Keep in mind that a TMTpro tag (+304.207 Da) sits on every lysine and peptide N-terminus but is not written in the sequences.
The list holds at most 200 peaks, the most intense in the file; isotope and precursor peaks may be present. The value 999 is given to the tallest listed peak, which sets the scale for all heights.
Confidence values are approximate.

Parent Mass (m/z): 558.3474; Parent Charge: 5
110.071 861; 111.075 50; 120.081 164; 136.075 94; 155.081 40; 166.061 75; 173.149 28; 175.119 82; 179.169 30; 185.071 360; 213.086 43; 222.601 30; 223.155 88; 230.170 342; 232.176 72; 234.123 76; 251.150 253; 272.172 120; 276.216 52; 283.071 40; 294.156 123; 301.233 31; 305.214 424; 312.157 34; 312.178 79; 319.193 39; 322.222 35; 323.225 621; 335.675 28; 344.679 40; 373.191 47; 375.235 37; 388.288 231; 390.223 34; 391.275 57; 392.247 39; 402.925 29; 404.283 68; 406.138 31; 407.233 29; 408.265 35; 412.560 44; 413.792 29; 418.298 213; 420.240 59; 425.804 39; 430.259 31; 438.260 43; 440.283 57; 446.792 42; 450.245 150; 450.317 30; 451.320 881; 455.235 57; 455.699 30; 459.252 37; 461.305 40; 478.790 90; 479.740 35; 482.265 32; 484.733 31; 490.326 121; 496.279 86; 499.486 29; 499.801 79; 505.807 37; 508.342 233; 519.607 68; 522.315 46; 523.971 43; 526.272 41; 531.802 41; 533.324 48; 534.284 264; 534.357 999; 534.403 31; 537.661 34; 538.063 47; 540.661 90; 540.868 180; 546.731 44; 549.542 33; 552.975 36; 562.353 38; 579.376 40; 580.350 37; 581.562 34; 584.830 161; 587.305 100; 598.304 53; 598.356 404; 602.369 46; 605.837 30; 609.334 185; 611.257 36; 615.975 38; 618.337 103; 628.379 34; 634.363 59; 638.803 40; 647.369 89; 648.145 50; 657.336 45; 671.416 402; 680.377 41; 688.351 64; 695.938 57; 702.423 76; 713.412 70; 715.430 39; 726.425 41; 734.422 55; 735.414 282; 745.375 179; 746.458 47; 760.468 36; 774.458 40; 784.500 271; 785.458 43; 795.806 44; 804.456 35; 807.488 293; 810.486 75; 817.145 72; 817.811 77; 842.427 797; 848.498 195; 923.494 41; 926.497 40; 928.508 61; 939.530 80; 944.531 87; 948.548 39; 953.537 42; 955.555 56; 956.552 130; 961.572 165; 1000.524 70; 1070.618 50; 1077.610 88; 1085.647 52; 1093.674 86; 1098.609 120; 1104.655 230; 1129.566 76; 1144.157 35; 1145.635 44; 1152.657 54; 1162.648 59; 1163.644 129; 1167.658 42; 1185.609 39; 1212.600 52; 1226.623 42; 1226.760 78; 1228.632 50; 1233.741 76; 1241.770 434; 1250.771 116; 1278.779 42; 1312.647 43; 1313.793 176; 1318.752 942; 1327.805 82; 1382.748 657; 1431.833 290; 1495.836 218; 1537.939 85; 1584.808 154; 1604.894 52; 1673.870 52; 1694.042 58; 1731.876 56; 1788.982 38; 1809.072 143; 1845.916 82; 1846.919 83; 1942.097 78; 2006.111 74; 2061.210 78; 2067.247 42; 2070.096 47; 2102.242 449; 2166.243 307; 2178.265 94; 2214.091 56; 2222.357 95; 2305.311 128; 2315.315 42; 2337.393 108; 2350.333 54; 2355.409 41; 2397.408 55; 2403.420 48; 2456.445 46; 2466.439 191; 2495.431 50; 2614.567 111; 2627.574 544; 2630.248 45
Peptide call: IKEDRPITIKDDK
Match confidence: 0.90
Modified residues: only the fixed ones
Calculated mass: 2786.7012 Da
Precursor mass error: -0.2 ppm
Matched intensity: 11%
Protein: Vacuolar protein sorting-associated protein 28 homolog (Vps28, Q9D1C8)
Organism: Mus musculus
Precursor neutral mass: 2786.701 Da
Stretches of unproven order: P6-I7, I9-D11
Identified fragments: y(1) (451.320); y(5) (1226.760); y(6) (1327.805); y(8) (1537.939); y(9) (1694.042); y(10) (1809.072); b(1) (418.298); b(2)²⁺ (425.804); b(3)²⁺ (490.326); b(5) (1250.771); b(11) (2222.357); b(12) (2337.393); y(8)-H2O²⁺ (760.468); b(5)-NH3 (1233.741); whole tag (305.214)

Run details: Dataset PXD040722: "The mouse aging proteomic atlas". Source organism: Mus musculus. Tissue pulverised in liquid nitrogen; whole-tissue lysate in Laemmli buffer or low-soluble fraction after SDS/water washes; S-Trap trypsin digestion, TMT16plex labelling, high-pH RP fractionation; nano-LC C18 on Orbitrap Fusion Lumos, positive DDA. Sample details: strain: C57BL/6J; genotype: wild type; mixed in run: ages 6, 15, 24 and 30 months. The digestion used trypsin. The data come from Orbitrap Fusion Lumos.